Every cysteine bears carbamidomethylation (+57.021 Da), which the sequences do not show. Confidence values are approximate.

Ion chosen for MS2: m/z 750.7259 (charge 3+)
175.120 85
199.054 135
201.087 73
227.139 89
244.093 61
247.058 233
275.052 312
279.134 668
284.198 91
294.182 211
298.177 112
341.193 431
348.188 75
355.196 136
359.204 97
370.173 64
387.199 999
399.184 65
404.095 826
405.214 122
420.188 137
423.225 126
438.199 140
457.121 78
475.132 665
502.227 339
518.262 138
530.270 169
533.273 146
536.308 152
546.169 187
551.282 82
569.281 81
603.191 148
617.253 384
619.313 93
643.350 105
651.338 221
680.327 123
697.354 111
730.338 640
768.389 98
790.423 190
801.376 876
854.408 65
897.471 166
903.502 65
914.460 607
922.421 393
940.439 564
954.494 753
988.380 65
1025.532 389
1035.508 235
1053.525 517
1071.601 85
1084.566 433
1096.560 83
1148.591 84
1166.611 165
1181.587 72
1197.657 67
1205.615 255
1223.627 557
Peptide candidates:
  QPGATLEAGDILGILALDDPS(fo)R (0.85)
  another sequence or form (0.15)
Formula: C97H160N26O35
Monoisotopic mass: 2249.1539 Da
Precursor mass error: +0.9 ppm
Bond coverage: 13 of 21
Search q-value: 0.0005
Order not shown by the fragments: Q1-E7, G9-D10, P20-S21
What each peak is: y3 (387.20); y7 (801.38); y6 (730.34); y8 (914.46); b10 (940.44); b13 (1223.63); b11 (1053.53); y10 (1084.57); b10-H2O (922.42); a11 (1025.53); y5 (617.25); y4 (502.23); b13-H2O (1205.62); b11-H2O (1035.51); b12 (1166.61); b5-NH3 (438.20); b7-NH3 (680.33); b7 (697.35); b8 (768.39); int ILG (284.20); y1 (175.12); b12-H2O (1148.59); b6-NH3 (551.28); int EA (201.09); y11 (1197.66); y3-NH3 (370.17); int AGD (244.09)

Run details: The sample comes from Sordaria macrospora. Sample details: material: mycelium; medium: Sordaria Westergaard's medium with 50 nM biotin and 40 mg/L arginine; time: 4 days growth; treatment: biotin boost 10 µM, 30 min; extract: biotin affinity purification (Strep-Tactin). Digested with trypsin. The spectra were recorded on Q Exactive HF. Charge deconvolution was applied to those fragments whose charge was readable.